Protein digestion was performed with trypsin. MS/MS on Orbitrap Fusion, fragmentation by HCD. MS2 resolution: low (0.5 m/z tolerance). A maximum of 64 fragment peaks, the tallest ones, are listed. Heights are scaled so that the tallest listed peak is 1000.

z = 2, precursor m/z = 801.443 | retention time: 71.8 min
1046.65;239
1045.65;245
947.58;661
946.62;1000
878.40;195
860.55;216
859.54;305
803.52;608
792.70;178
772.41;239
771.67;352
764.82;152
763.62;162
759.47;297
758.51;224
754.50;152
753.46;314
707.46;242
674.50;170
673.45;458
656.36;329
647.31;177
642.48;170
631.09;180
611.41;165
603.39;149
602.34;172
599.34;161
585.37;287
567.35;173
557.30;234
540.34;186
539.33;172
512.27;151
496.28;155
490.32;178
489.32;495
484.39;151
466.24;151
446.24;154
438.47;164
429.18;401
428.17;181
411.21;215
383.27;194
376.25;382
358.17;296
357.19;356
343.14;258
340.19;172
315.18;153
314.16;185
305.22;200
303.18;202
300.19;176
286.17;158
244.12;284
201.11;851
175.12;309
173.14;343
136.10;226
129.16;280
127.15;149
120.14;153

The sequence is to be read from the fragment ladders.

For precursor m/z 801.443 and charge 2+: neutral mass 1600.871 Da.

Starting from water plus a proton (19.018), the y series reads from the C-terminus:
y? 305.22: +286.20 = residues not identified by this step
y? 376.25: +71.03 = A
y? 489.32: +113.07 = L/I
y? 602.34: +113.02 = L/I
y? 673.45: +71.11 = A
y? 772.41: +98.96 = V
y? 859.54: +87.13 = S
y? 946.62: +87.08 = S
y? 1045.65: +99.03 = V
Between the last y ion and the whole peptide (MH+): 556.23 = residues not identified by this step

b-ion ladder, read starting at the N-terminus, from a single proton (1.007):
b2 201.11: +200.10 = possibly A + E, or L/I + S, or T + V (order not shown)
b3 314.16: +113.05 = L/I
b4 429.18: +115.02 = D
b5 557.30: +128.12 = K/Q
b6 656.36: +99.06 = V

Together the steps give [200.10 Da]LD(K/Q)VSSVALLA[286.20 Da], with each open stretch written as its mass. L = Leu or Ile.

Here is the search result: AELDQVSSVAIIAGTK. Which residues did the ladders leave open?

The gap of 200.10 is AE, calculated 200.080.
The gap of 286.20 is GTK, calculated 286.164.
The whole peptide comes to 1600.867 Da, against 1600.871 measured.

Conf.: 0.99
What each peak is:
y1-H2O: 129.16
a2: 173.14
b2: 201.11
a3: 286.17
y3: 305.22
b3: 314.16
y4: 376.25
b4-H2O: 411.21
b4: 429.18
y5: 489.32
y5+i: 490.32
b5-H2O: 539.33
b5-NH3: 540.34
b5: 557.30
y6-NH3: 585.37
y6: 602.34
b6: 656.36
y7: 673.45
y7+i: 674.50
y8: 772.41
p-H2O^2: 792.70
y9: 859.54
y9+i: 860.55
y10: 946.62
y10+i: 947.58
y11: 1045.65